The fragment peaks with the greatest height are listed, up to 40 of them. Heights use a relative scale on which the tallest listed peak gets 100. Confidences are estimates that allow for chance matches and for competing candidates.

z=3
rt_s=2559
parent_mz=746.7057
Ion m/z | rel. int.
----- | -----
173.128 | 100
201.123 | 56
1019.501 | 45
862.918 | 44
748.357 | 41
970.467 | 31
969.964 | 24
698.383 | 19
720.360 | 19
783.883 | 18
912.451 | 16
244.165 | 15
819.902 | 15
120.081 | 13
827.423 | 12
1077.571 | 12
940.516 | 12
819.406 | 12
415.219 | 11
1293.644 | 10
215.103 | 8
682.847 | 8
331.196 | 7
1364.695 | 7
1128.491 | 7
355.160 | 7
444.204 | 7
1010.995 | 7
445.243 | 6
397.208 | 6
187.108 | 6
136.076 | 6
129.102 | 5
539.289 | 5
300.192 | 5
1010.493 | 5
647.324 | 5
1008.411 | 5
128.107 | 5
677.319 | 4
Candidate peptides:
  TVVDVSAAMASEHLEGPVNSPK (99%)
Elemental formula: C95H156N26O34S | Theoretical neutral mass: 2237.0998 Da | Error: -2.0 ppm | From protein: Inactive tyrosine-protein kinase PEAK1 (PEAK1, Q9H792) | Taxon: Homo sapiens | Stretches of unproven order: T1-V2, S11-E12, G16-V18, P21-K22
Explained peaks:
| m/z | ion |
|---|---|
| 129.102 | y1-H2O |
| 173.128 | a2 |
| 187.108 | internal VS |
| 201.123 | b2 |
| 215.103 | internal VD |
| 244.165 | y2 |
| 300.192 | b3 |
| 331.196 | y3 |
| 397.208 | b4-H2O |
| 415.219 | b4 |
| 445.243 | y4 |
| 539.289 | y10²⁺ |
| 647.324 | y12²⁺ |
| 682.847 | y13²⁺ |
| 698.383 | y7 |
| 748.357 | y14²⁺ |
| 783.883 | y15²⁺ |
| 819.406 | y16²⁺ |
| 819.902 | y16²⁺+i |
| 827.423 | y8 |
| 862.918 | y17²⁺ |
| 912.451 | y18²⁺ |
| 940.516 | y9 |
| 969.964 | y19²⁺ |
| 970.467 | y19²⁺+i |
| 1010.493 | y20-H2O²⁺ |
| 1010.995 | y20-NH3²⁺ |
| 1019.501 | y20²⁺ |
| 1077.571 | y10 |
| 1293.644 | y12 |
| 1364.695 | y13 |

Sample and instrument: Species sampled: Homo sapiens. The experiment used HCD for fragmentation.